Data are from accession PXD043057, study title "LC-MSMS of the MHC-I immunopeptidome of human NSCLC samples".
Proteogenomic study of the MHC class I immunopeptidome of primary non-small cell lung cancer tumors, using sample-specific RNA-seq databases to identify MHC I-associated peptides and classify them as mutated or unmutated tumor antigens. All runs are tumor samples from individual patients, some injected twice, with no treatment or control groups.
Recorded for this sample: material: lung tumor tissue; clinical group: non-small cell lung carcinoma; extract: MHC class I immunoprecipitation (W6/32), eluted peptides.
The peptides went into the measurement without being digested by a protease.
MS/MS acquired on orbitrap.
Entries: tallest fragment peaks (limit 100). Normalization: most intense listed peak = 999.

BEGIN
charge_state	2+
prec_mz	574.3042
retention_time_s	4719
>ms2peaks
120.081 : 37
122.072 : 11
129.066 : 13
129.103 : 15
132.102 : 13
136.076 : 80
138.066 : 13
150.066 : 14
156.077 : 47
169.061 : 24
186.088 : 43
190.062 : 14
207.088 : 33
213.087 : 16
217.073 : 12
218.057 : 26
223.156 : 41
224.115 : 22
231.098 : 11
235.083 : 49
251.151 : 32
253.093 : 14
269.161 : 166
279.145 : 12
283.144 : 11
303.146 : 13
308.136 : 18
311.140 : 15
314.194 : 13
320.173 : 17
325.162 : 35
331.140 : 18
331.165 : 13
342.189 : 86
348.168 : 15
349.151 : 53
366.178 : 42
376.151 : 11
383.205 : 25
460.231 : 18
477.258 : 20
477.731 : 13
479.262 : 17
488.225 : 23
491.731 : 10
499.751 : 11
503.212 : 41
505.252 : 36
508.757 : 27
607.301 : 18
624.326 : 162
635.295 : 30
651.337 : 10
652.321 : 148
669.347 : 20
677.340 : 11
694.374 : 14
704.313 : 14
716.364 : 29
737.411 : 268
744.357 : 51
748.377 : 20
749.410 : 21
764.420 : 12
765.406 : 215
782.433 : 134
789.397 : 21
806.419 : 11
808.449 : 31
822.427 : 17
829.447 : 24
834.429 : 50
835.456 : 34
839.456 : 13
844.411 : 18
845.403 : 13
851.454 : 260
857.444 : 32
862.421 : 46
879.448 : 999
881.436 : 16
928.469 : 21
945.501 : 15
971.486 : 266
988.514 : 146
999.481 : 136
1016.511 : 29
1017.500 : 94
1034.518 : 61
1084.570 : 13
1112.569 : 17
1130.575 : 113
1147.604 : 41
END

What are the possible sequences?
1. GQRYFLNHI: 99%

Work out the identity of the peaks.
132.102	y(1)
269.161	y(2)
383.205	y(3)
806.419	y(6)
186.088	b(2)
342.189	b(3)
505.252	b(4)
652.321	b(5)
765.406	b(6)
879.448	b(7)
1016.511	b(8)
508.757	b(8)++
251.151	y(2)-H2O
366.178	y(3)-NH3
479.262	y(4)-NH3
789.397	y(6)-NH3
945.501	y(7)-NH3
169.061	b(2)-NH3
325.162	b(3)-NH3
488.225	b(4)-NH3
635.295	b(5)-NH3
748.377	b(6)-NH3
862.421	b(7)-NH3
999.481	b(8)-NH3
499.751	b(8)-H2O++
314.194	a(3)
477.258	a(4)
624.326	a(5)
737.411	a(6)
851.454	a(7)
988.514	a(8)
1147.604	p
283.144	YF-CO internal
311.140	YF internal
320.173	RY internal
120.081	imm. F
136.076	imm. Y

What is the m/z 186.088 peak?
The peak at m/z 186.088 is b(2): the first 2 residues (GQ), charge 1+.

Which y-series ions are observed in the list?
y1, y2, y3 and y6.

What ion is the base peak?
The peak at m/z 879.448 is b(7): the first 7 residues (GQRYFLN), charge 1+.